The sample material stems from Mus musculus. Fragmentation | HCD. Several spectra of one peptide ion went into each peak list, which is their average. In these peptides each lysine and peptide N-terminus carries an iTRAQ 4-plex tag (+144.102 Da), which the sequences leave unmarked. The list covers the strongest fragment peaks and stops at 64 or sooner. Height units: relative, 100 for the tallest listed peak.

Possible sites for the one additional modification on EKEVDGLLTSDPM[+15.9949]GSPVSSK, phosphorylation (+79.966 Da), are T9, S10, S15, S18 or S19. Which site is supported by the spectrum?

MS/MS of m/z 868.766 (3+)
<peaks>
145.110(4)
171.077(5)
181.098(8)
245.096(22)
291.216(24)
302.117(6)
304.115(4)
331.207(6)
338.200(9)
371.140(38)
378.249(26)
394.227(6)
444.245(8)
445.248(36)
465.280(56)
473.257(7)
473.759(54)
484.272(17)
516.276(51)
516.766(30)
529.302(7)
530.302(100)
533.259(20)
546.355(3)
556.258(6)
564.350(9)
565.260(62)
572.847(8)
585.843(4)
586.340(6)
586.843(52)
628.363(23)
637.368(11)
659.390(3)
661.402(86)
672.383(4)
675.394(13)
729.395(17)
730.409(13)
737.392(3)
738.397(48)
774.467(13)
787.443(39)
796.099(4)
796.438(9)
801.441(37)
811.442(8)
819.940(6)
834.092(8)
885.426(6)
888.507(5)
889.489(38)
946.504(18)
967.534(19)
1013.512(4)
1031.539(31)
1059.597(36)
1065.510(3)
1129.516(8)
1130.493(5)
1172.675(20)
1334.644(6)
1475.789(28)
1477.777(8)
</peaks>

Agreement with y3 at 465.280, y4 at 564.350 and y5 at 661.402 is found for S15 but not for S18. S15 accounts for y2 at 378.249, y3 at 465.280 and y5 at 661.402, which S19 cannot do. The modification must be on S15, not on S10, to fit y9 2+ at 565.260, b11 2+ at 738.397 and b11 at 1475.789. Answer: S15 (EKEVDGLLTSDPM[+15.9949]GS[+79.9663]PVSSK).

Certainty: very high, 99%
Ions assigned: 530.302 b7 2+ | 661.402 y5 | 565.260 y9 2+ | 465.280 y3 | 473.759 b6 2+ | 586.843 b8 2+ | 516.276 y9-H3PO4 2+ | 738.397 b11 2+ | 787.443 y7-H3PO4 | 889.489 b5 | 1059.597 b7 | 445.248 b5 2+ | 1031.539 y9-H3PO4 | 1475.789 b11 | 378.249 y2 | 291.216 y1 | 628.363 b9-H2O 2+ | 245.096 internal-PM[+15.9949] | 1172.675 b8 | 533.259 y9-CH4SO 2+ | 946.504 b6 | 729.395 b11-H2O 2+ | 774.467 b4 | 675.394 b3 | 637.368 b9 2+ | 564.350 y4 | 338.200 b3 2+ | 1129.516 y9 | 885.426 y7 | 394.227 y7-H3PO4 2+ | 302.117 internal-PM[+15.9949]G | 1334.644 y12-H3PO4 | 556.258 y9-H2O 2+ | 331.207 y5 2+ | 145.110 cleaved tag | 304.115 internal-TSD | 1065.510 y9-CH4SO | 546.355 b2